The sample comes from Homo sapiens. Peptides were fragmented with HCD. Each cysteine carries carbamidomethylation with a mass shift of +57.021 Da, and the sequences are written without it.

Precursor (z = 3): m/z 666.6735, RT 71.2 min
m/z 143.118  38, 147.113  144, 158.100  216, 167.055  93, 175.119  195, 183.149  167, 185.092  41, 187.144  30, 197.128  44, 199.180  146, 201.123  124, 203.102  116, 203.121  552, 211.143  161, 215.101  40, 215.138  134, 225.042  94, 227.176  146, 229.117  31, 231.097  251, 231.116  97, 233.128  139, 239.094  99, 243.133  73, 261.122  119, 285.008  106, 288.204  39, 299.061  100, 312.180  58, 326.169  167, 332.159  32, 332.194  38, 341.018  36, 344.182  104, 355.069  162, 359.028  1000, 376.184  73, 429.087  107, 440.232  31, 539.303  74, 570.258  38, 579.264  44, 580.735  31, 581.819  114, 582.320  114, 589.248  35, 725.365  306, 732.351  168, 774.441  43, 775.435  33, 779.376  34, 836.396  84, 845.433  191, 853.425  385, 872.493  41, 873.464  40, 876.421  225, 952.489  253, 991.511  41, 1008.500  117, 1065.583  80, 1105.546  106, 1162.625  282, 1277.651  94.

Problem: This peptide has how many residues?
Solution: Residues: 17.

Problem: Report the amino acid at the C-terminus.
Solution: Arginine (R)

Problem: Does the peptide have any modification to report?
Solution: No reportable modification.

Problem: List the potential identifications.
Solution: MVTELFDPLVQGEVQHR
ID confidence: confident, 99%

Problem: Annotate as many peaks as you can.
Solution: 175.119: y1, 312.180: y2, 440.232: y3, 539.303: y4, 725.365: y6, 853.425: y7, 952.489: y8, 1065.583: y9, 1162.625: y10, 581.819: y10++, 1277.651: y11, 231.116: b2, 332.159: b3, 836.396: b7, 326.169: y5-NH3++, 203.121: a2, 344.182: int(TEL), 376.184: int(LFD), 582.320: y10++ isotope

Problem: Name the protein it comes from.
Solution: EKC/KEOPS complex subunit GON7 (GON7, Q9BXV9), residues 43 to 59.